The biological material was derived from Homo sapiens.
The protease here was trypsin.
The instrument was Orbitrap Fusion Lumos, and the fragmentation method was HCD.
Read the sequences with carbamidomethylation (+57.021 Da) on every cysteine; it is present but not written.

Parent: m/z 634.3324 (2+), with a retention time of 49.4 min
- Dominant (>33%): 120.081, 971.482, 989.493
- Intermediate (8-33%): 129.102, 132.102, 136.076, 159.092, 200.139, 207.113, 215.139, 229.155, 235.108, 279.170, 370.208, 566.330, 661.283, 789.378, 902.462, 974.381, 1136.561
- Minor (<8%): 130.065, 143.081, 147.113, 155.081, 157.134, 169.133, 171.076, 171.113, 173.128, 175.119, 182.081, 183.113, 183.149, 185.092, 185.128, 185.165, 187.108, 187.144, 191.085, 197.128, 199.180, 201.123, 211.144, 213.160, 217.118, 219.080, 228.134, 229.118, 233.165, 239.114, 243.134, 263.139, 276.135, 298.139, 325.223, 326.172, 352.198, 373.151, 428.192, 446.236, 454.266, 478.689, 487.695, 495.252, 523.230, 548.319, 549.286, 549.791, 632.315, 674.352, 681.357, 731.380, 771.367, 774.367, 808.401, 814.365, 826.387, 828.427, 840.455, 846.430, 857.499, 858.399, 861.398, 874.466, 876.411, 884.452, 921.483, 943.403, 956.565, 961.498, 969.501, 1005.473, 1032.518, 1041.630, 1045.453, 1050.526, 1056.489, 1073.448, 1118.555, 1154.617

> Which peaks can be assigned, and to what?
y1 +L	132.102
y2 +F	279.170
b3 +KPV	325.223
b4 +E	454.266
b6 +GY	674.352
b7 +D	789.378
b8 +I	902.462
b9 +S	989.493
b9^2	495.252
b10 +F	1136.561
b7-H2O	771.367
b8-H2O	884.452
b9-H2O	971.482
b10-H2O	1118.555
a8	874.466
a9	961.498
int PV-CO	169.133
int IS-CO	173.128
int IS-H2O	183.113
int PV	197.128
int IS	201.123
int SF-CO	207.113
int VE	229.118
int SF	235.108
int PVE	326.172
int PVEGYD	661.283
imm(F)	120.081
imm(Y)	136.076

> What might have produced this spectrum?
KPVEGYDISFL
Estimated probability: 0.99

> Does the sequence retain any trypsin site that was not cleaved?
Count: 0.

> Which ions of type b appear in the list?
b3, b4, b6, b7, b8, b9 and b10.